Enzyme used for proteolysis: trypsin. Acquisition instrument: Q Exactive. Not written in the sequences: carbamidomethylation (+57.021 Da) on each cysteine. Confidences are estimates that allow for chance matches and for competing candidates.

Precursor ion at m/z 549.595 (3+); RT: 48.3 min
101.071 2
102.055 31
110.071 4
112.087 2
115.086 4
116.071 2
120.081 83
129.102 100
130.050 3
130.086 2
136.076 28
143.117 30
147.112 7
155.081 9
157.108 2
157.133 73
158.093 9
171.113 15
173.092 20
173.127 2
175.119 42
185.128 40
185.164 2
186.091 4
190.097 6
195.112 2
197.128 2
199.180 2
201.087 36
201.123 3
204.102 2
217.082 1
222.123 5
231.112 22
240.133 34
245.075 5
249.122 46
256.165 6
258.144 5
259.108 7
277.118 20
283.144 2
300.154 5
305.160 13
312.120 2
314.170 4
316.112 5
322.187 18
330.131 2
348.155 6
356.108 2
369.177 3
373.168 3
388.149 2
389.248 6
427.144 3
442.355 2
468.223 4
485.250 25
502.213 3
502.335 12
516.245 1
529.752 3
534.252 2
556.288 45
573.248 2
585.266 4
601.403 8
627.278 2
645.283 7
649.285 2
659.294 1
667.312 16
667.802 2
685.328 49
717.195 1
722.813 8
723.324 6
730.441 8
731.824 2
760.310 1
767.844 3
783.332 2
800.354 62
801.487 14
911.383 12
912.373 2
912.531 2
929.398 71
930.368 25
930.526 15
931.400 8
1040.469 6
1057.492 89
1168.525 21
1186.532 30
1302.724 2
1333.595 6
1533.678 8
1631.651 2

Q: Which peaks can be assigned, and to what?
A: y1 +R at 175.119; y2 +F at 322.187; y3 +Y at 485.250; y4 +A at 556.288; y5 +E at 685.328; y6 +D at 800.354; y7 +E at 929.398; y8 +K at 1057.492; y9 +E at 1186.532; y10 +F at 1333.595; y10^2+ at 667.312; y11^2+ +E at 731.824; y12 +A at 1533.678; b2 +LA at 185.128; b3 +E at 314.170; y1-H2O at 157.108; y1-NH3 at 158.093; y2-NH3 at 305.160; y3-NH3 at 468.223; y6-NH3 at 783.332; y7-H2O at 911.383; y7-NH3 at 912.373; y8-NH3 at 1040.469; y9-H2O at 1168.525; y11-H2O^2+ at 722.813; b10-NH3^2+ at 573.248; a2 at 157.133; internal-AE-CO at 173.092; internal-AE at 201.087; internal-ED-CO at 217.082; internal-EK-H2O at 240.133; internal-ED at 245.075; internal-EF-CO at 249.122; internal-EK at 258.144; internal-EF-H2O at 259.108; internal-EF at 277.118; internal-DEA at 316.112; internal-AEF at 348.155; internal-KED at 373.168; internal-EKED at 502.213; internal-EFEK at 534.252; imm E at 102.055; imm R-NH3 at 112.087; imm F at 120.081; imm Y at 136.076

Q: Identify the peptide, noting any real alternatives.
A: LAEFEKEDEAYFR
Assignment confidence: 99%

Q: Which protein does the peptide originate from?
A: Flagellar M-ring protein FliF (HMPREF9195_02248, A0AA87TE27, Treponema medium), residues 453 to 465.

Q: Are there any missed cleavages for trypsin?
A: Missed after K6; count 1.

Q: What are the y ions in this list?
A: y1, y2, y3, y4, y5, y6, y7, y8, y9, y10, y11 and y12.

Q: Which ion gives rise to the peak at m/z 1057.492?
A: m/z 1057.492 represents y8, namely the last 8 residues (KEDEAYFR), charge 1+.